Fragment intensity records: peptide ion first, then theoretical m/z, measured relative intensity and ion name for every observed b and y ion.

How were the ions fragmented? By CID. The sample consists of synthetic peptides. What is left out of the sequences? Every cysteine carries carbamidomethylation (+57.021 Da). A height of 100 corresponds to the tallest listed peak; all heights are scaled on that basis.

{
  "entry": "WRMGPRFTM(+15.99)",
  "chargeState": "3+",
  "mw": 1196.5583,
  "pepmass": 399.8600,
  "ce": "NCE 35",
  "mass_to_charge": [516.763, 166.053, 466.240, 506.247, 267.101, 362.676, 392.705, 334.165, 343.188, 474.228],
  "rel": [100, 13, 13, 5, 4, 4, 4, 2, 2, 2],
  "annotation": ["b8++", "y1", "b7++", "y8++", "y2", "y6++", "b6++", "y5++", "b2", "b3"]
}

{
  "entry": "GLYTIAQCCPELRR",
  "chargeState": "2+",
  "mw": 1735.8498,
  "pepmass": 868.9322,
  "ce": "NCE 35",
  "mass_to_charge": [1562.745, 444.304, 435.224, 670.399, 702.348, 783.879, 651.824, 1189.557, 595.282, 830.430, 840.421, 990.461, 1118.519, 1293.560, 548.308, 1067.465, 334.176, 747.404, 907.434, 559.763, 573.347, 619.345, 331.220, 495.734, 781.876, 1302.641, 1403.688],
  "rel": [100, 67, 39, 36, 36, 36, 33, 31, 28, 25, 22, 19, 19, 17, 14, 14, 11, 11, 11, 8, 8, 8, 6, 6, 6, 6, 3],
  "annotation": ["b13", "y3", "b4", "y5", "y11++", "y12++", "y10++", "y9", "y9++", "y6", "y13++", "y7", "y8", "b11", "b5", "b9", "b3", "b7", "b8", "y8++", "y4", "b6", "y2", "y7++", "b13++", "y10", "y11"]
}

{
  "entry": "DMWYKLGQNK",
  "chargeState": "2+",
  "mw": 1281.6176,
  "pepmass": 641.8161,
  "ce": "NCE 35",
  "mass_to_charge": [518.782, 850.478, 584.303, 559.320, 687.415, 433.154, 446.236, 1036.557, 837.396, 596.217, 1022.476, 247.075, 261.156, 894.418, 1136.519, 568.763, 724.312, 389.214, 425.743, 344.211],
  "rel": [100, 78, 68, 45, 43, 32, 32, 23, 21, 13, 7, 6, 6, 5, 5, 3, 3, 2, 2, 1],
  "annotation": ["y8++", "y7", "y9++", "y5", "y6", "b3", "y4", "y8", "b6", "b4", "b8", "b2", "y2", "b7", "b9", "b9++", "b5", "y3", "y7++", "y6++"]
}

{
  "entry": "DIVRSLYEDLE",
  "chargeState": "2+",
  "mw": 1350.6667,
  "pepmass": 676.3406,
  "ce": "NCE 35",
  "mass_to_charge": [602.814, 1091.537, 847.467, 976.510, 546.272, 684.404, 1204.621, 505.214, 668.277, 484.288, 376.171, 261.145, 868.393, 229.118, 1024.495, 562.285, 1123.563, 488.759, 571.320, 328.187, 781.361],
  "rel": [100, 49, 40, 35, 34, 32, 30, 17, 15, 10, 9, 7, 6, 5, 5, 4, 4, 3, 3, 2, 2],
  "annotation": ["b10++", "b9", "b7", "b8", "b9++", "b6", "b10", "y4", "y5", "b4", "y3", "y2", "y7", "b2", "y8", "y9++", "y9", "b8++", "b5", "b3", "y6"]
}

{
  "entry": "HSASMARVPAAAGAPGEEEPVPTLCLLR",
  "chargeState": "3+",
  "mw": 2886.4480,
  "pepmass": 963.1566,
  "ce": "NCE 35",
  "mass_to_charge": [805.416, 910.423, 1068.623, 1278.637, 639.822, 872.502, 1008.504, 845.902, 1609.825, 781.381, 840.414, 840.935, 1024.528, 1197.666, 604.304, 1326.709, 1150.579, 1375.690, 1152.112, 1187.631, 575.793, 1207.600, 1357.175, 561.318, 688.349, 741.346, 937.467, 1079.542, 869.446, 904.964, 1253.151, 1296.667, 1332.186, 1512.773, 540.274, 663.858, 674.402, 940.483, 971.571, 1074.062, 1107.534, 1300.633, 1455.751, 436.755, 514.208, 716.859, 728.379, 775.449, 1057.010, 1164.076, 1244.091, 1737.884, 585.245, 599.337, 1561.754],
  "rel": [100, 81, 65, 60, 44, 44, 44, 23, 21, 18, 18, 16, 15, 15, 14, 12, 11, 10, 8, 7, 6, 6, 6, 5, 5, 5, 5, 5, 4, 4, 4, 4, 4, 4, 3, 3, 3, 3, 3, 3, 3, 3, 3, 2, 2, 2, 2, 2, 2, 2, 2, 2, 1, 1, 1],
  "annotation": ["y14++", "b19++", "y9", "b14", "b14++", "y7", "b10", "b18++", "y14", "b17++", "b8", "y15++", "y20++", "y10", "b13++", "y11", "b12", "b15", "y22++", "y23++", "b12++", "b13", "b27++", "y4", "b15++", "b7", "b9", "b11", "y16++", "y17++", "y24++", "y25++", "y26++", "y13", "b11++", "y11++", "y5", "y18++", "y8", "y21++", "b23++", "b26++", "y12", "y7++", "b5", "b16++", "y12++", "y6", "b22++", "b24++", "b25++", "y16", "b6", "y10++", "b17"]
}

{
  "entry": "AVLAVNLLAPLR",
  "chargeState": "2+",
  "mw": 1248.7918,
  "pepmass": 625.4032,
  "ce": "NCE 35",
  "mass_to_charge": [456.293, 385.256, 794.513, 865.551, 569.377, 681.429, 796.504, 540.350, 682.461, 895.572, 454.302, 568.345, 589.885, 355.234, 966.609, 1075.687, 284.197, 1079.693],
  "rel": [100, 68, 63, 54, 18, 14, 12, 9, 8, 8, 6, 6, 6, 5, 5, 3, 2, 2],
  "annotation": ["y4", "y3", "b8", "b9", "y5", "b7", "y7", "y10++", "y6", "y8", "b5", "b6", "y11++", "b4", "y9", "b11", "b3", "y10"]
}

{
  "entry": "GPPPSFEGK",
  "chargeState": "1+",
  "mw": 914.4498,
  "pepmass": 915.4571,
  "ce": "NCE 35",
  "mass_to_charge": [761.383, 712.330, 664.330, 858.436, 583.287, 769.352, 480.245, 436.219, 567.277],
  "rel": [100, 23, 21, 10, 9, 9, 7, 2, 2],
  "annotation": ["y7", "b7", "y6", "y8", "b6", "b8", "y4", "b5", "y5"]
}

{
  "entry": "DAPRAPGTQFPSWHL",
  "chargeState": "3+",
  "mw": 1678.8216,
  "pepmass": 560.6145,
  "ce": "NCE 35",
  "mass_to_charge": [639.325, 521.259, 747.386, 320.166, 542.272, 786.393, 447.725, 774.871, 393.700, 894.443, 511.262, 766.384, 1041.511, 383.696, 508.253, 187.071, 457.730, 585.291, 455.240, 536.764, 569.786, 698.860, 613.302, 665.337, 608.315, 620.809, 706.341, 914.452, 269.161, 782.905],
  "rel": [100, 80, 76, 40, 37, 32, 30, 19, 15, 15, 13, 10, 10, 6, 6, 5, 5, 5, 4, 4, 4, 4, 3, 3, 2, 2, 2, 2, 1, 1],
  "annotation": ["y5", "b10++", "y13++", "y5++", "y4", "y6", "b9++", "b14++", "y6++", "b9", "b5", "b8", "b10", "b8++", "y8++", "b2", "y7++", "y10++", "y3", "y9++", "b11++", "y12++", "b12++", "b7", "b6", "y11++", "b13++", "y7", "y2", "y14++"]
}

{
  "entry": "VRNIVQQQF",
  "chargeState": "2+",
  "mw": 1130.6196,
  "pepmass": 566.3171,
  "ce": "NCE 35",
  "mass_to_charge": [483.304, 582.372, 710.431, 550.262, 838.489, 422.203, 294.145, 649.330, 419.748, 876.457, 256.177, 516.783, 966.548, 355.719, 166.086, 370.220, 762.414],
  "rel": [100, 81, 49, 41, 34, 15, 13, 12, 11, 7, 4, 4, 4, 3, 2, 2, 1],
  "annotation": ["b4", "b5", "b6", "y4", "b7", "y3", "y2", "y5", "b7++", "y7", "b2", "y8++", "b8", "b6++", "y1", "b3", "y6"]
}

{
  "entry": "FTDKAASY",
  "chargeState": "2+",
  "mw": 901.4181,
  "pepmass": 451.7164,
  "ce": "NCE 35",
  "mass_to_charge": [654.309, 721.352, 249.123, 634.320, 182.081, 269.113, 755.357, 539.282, 361.179, 563.282, 270.145, 364.150, 411.187, 492.245, 340.150, 378.182],
  "rel": [100, 47, 39, 32, 31, 28, 17, 6, 4, 4, 3, 3, 3, 3, 2, 1],
  "annotation": ["y6", "b7", "b2", "b6", "y1", "y2", "y7", "y5", "b7++", "b5", "y5++", "b3", "y4", "b4", "y3", "y7++"]
}

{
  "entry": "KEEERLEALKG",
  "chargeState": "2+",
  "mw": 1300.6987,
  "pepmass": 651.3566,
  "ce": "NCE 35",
  "mass_to_charge": [613.841, 1098.579, 549.793, 914.458, 587.309, 915.526, 985.495, 388.255, 1044.568, 1173.611, 786.483, 204.134, 516.230, 522.788, 672.331, 785.415, 317.218, 387.187, 493.251, 517.298, 630.382],
  "rel": [100, 38, 26, 13, 12, 9, 8, 6, 6, 6, 5, 3, 3, 3, 3, 3, 2, 2, 2, 2, 2],
  "annotation": ["b10++", "b9", "b9++", "b7", "y10++", "y8", "b8", "y4", "y9", "y10", "y7", "y2", "b4", "y9++", "b5", "b6", "y3", "b3", "b8++", "y5", "y6"]
}

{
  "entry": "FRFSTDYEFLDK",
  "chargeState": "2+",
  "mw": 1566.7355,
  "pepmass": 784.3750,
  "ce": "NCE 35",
  "mass_to_charge": [754.352, 1046.458, 814.398, 1421.637, 1306.610, 522.292, 1193.526, 262.140, 917.415, 1264.573, 375.224, 523.733, 304.177, 651.335, 1117.505, 929.425, 1030.473, 597.267, 639.325, 538.277, 711.322, 451.245, 710.841],
  "rel": [100, 79, 65, 49, 45, 38, 38, 17, 16, 16, 12, 10, 6, 6, 6, 5, 5, 4, 4, 3, 3, 2, 2],
  "annotation": ["b6", "b8", "y6", "b11", "b10", "y4", "b9", "y2", "b7", "y10", "y3", "b8++", "b2", "y5", "y9", "y7", "y8", "b9++", "b5", "b4", "b11++", "b3", "y11++"]
}